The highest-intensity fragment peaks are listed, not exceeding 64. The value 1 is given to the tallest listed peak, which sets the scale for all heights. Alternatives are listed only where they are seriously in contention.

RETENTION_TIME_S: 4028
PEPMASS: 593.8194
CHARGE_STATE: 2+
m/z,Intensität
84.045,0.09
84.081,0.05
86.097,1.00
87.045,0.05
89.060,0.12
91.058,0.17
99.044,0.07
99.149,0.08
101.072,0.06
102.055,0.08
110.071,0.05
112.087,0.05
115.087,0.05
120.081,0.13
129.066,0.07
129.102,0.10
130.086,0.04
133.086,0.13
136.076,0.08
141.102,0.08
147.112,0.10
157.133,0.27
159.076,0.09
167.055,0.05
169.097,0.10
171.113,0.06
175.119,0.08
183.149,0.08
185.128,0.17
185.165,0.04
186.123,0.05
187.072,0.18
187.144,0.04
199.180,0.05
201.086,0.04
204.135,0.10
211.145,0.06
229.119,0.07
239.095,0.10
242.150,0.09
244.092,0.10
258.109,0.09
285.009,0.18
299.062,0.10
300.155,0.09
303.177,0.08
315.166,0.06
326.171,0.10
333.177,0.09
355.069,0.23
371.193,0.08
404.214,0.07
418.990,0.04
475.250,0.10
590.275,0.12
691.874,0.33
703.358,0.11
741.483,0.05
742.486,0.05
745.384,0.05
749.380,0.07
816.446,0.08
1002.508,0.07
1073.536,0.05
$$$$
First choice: LAGELLDAAEGK
Estimated probability: 99%
Close rivals: n/a
Molecular formula: C51H87N13O19
Precursor error: +0.1 ppm
Matched intensity: 47%
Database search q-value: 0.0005
Precursor neutral mass: 1185.624 Da
Peak identities: immonium E-H2O (84.05), immonium K-NH3 (84.08), immonium L/I (86.10), immonium E (102.06), y1-H2O+ (129.10), y1-NH3+ (130.09), y1+ (147.11), a2+ (157.13), b2+ (185.13), y2-H2O+ (186.12), y2+ (204.14), b3+ (242.15), internal AGE (258.11), internal GEL (300.16), y3-H2O+ (315.17), y3+ (333.18), b4+ (371.19), y4+ (404.21), y5+ (475.25), y6+ (590.28), y7+ (703.36), y8+ (816.45), y10+ (1002.51), y11+ (1073.54)

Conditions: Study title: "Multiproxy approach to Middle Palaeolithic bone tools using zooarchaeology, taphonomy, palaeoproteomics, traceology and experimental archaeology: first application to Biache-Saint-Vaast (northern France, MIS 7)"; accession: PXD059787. Protease for the digest: trypsin. The fragmentation method was HCD.